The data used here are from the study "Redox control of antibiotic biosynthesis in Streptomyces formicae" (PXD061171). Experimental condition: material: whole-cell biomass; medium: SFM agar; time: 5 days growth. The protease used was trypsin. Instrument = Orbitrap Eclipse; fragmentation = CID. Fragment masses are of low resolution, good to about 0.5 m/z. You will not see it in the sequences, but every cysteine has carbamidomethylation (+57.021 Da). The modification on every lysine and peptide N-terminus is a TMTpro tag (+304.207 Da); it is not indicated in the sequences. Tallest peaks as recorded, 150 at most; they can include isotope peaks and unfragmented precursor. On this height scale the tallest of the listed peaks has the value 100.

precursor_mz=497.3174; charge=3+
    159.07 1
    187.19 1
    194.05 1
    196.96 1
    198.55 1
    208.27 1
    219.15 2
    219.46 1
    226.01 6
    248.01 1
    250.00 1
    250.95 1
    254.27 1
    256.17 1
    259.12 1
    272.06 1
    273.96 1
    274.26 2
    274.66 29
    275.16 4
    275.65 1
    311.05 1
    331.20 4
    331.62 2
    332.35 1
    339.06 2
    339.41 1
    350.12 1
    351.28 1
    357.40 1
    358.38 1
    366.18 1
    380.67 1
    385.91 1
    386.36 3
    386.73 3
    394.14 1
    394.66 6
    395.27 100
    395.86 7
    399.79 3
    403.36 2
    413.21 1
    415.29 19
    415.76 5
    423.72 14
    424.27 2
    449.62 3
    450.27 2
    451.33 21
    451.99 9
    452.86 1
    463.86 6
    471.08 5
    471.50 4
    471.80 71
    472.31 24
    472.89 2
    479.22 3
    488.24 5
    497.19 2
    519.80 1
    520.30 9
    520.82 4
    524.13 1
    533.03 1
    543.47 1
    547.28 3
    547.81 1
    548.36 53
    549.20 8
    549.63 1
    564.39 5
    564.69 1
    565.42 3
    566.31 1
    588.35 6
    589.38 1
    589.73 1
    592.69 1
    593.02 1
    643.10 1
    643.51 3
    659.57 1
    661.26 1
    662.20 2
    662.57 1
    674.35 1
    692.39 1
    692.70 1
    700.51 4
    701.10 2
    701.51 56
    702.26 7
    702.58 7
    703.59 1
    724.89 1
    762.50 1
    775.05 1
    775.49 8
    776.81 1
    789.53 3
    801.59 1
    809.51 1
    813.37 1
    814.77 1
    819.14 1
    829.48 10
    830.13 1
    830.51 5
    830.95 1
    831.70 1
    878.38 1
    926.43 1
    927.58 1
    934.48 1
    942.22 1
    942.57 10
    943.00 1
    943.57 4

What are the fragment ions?
b6++ at 471.80, y2 at 548.36, y2++ at 274.66, y1 at 451.33, b5++ at 415.29, b6 at 942.57, b5 at 829.48, b7++ at 520.30, y2 iso1 at 549.20, y4++ at 424.27

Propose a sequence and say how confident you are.
LGPAWLPK (confidence 95%)

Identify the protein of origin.
TNT domain-containing protein (KY5_7796, A0A291QMU7), residues 59 to 66.

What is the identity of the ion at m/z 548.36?
m/z 548.36 corresponds to y2, i.e. the last 2 residues (PK), charge 1+.

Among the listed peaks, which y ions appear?
y1, y2 and y4.